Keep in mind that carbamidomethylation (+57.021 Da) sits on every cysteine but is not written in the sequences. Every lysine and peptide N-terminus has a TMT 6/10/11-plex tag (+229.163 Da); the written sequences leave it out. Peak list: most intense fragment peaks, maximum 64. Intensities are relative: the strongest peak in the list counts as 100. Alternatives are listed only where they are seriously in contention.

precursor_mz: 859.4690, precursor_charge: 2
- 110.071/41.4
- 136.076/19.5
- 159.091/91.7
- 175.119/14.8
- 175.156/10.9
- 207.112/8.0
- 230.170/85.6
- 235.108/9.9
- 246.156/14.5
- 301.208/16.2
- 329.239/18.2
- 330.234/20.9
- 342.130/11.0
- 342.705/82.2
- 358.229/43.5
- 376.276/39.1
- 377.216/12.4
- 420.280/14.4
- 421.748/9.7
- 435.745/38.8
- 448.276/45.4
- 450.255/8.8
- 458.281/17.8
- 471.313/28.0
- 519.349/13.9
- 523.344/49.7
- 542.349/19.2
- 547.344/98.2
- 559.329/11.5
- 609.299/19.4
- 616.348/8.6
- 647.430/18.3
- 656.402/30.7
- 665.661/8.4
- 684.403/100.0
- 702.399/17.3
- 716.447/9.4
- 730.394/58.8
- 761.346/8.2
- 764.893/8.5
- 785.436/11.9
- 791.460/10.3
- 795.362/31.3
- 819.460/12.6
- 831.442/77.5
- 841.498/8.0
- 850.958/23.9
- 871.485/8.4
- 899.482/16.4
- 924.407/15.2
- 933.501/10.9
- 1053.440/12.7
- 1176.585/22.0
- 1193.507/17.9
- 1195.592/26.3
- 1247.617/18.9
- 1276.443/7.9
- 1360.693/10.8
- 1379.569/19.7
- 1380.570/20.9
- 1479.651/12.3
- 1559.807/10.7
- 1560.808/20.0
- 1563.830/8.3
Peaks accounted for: 136.076 is imm(Y), 230.170 is whole tag, 330.234 is a(1), 358.229 is b(1), 376.276 is y(1), 471.313 is b(2), 523.344 is y(2), 542.349 is b(3), 785.436 is y(4), 791.460 is a(5), 819.460 is b(5), 850.958 is precursor-NH3^2, 899.482 is y(5), 933.501 is b(6), 1176.585 is y(7), 1195.592 is b(8), 1247.617 is y(8), 1360.693 is y(9)
Best candidate: QLANYNFDFK (99%)
Chemical formula: C75[13C]8H122N16[15N]2O21
Monoisotopic mass: 1716.9241 Da
Share of listed intensity explained: 29%
Bonds covered: 7 of 9
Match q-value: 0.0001
Source protein: Phosphatidylserine lipase ABHD16A (ABHD16A, A0ABI7ZHX2)
Location: 144-153
Precursor neutral mass: 1716.923 Da
Residues the ladder does not order: N4-Y5, F7-D8

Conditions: The sample is from Felis catus. Sample conditions: material: kidney medulla. Enzyme: trypsin. For these measurements the instrument was Orbitrap Fusion Lumos.